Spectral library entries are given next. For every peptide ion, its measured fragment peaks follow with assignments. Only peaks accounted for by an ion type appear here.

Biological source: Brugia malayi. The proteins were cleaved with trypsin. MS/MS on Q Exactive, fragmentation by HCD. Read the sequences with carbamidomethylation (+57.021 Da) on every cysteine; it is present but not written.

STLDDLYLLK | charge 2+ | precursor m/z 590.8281
129.10 [46.1] [y1-H2O]
130.09 [49.8] [y1-NH3]
136.08 [94.0] [immonium Y]
147.11 [57.7] [y1]
161.09 [66.6] [a2]
171.08 [37.7] [b2-H2O]
187.14 [48.6] [TL-CO internal]
189.09 [54.7] [b2]
197.13 [13.4] [TL-H2O internal]
201.12 [40.9] [LD-CO internal]
215.14 [12.4] [TL internal]
229.12 [39.4] [LD internal]
231.06 [19.2] [DD internal]
249.16 [33.7] [LY-CO internal]
260.20 [41.8] [y2]
277.15 [34.9] [LY internal]
284.16 [22.6] [b3-H2O]
344.14 [100.0] [LDD internal]
373.28 [23.8] [y3]
392.18 [19.5] [DLY internal]
507.21 [24.2] [DDLY internal]
536.34 [23.0] [y4]
581.82 [15.7] [prec-H2O 2+]
649.43 [17.6] [y5]
764.45 [28.7] [y6]
879.48 [70.9] [y7]
992.56 [68.2] [y8]
Reliability: 99%